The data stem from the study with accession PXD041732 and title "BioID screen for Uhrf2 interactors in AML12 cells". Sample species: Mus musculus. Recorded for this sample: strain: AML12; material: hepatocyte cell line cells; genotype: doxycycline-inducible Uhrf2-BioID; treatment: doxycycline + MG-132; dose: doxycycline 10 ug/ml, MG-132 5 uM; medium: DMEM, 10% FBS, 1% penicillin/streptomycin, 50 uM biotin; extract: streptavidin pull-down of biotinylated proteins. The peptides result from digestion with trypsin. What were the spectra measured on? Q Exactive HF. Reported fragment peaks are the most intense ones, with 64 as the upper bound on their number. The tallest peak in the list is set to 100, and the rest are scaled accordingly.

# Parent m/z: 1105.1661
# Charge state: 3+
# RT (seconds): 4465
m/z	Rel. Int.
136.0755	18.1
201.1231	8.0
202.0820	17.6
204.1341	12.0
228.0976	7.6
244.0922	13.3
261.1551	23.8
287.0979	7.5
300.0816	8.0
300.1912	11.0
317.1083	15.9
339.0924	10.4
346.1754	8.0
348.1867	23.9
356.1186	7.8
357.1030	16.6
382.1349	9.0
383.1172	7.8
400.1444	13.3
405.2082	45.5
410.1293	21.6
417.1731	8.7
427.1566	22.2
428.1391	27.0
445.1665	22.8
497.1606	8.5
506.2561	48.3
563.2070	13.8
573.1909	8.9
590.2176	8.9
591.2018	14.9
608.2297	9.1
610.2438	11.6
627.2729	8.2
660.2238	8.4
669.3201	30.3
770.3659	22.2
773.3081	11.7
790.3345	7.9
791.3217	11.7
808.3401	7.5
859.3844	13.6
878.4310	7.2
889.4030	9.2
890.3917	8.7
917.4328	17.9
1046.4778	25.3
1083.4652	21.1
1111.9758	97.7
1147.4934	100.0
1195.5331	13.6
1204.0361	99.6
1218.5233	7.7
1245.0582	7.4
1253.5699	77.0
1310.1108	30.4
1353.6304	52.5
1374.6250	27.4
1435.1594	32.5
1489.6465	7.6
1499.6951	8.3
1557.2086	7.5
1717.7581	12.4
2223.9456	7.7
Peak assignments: {"204.1341": "y(2)", "261.1551": "y(3)", "348.1867": "y(4)", "405.2082": "y(5)", "506.2561": "y(6)", "669.3201": "y(7)", "770.3659": "y(8)", "917.4328": "y(9)", "1046.4778": "y(10)", "1218.5233": "y(12)", "1374.6250": "y(13)", "1489.6465": "y(14)", "1717.7581": "y(16)", "859.3844": "y(16)++", "1083.4652": "y(20)++", "1111.9758": "y(21)++", "1147.4934": "y(22)++", "1204.0361": "y(23)++", "1253.5699": "y(24)++", "1310.1108": "y(25)++", "1353.6304": "y(26)++", "1435.1594": "y(27)++", "202.0820": "b(2)", "317.1083": "b(3)", "445.1665": "b(5)", "608.2297": "b(6)", "808.3401": "b(8)", "1245.0582": "y(24)-NH3++", "300.0816": "b(3)-NH3", "356.1186": "b(4)-H2O", "357.1030": "b(4)-NH3", "427.1566": "b(5)-H2O", "428.1391": "b(5)-NH3", "590.2176": "b(6)-H2O", "591.2018": "b(6)-NH3", "790.3345": "b(8)-H2O", "791.3217": "b(8)-NH3", "889.4030": "b(9)-H2O", "890.3917": "b(9)-NH3", "417.1731": "a(5)", "201.1231": "SL internal", "244.0922": "DGA internal", "287.0979": "NDG internal", "300.1912": "SLV internal", "136.0755": "immonium Y"}
Peptide: SNDGAYSLVLAGGFEDEVDRGDEFTYTGSGGK
Estimated confidence: 0.99
Chemical formula: C142H209N37O55
Monoisotopic mass: 3312.4695 Da
Matched intensity: 85%
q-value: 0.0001
Neutral mass: 3312.476 Da
Residues whose order the peaks leave open: S1-N2, G4-A5, G13-D16, E17-V18, G21-D22, G31-K32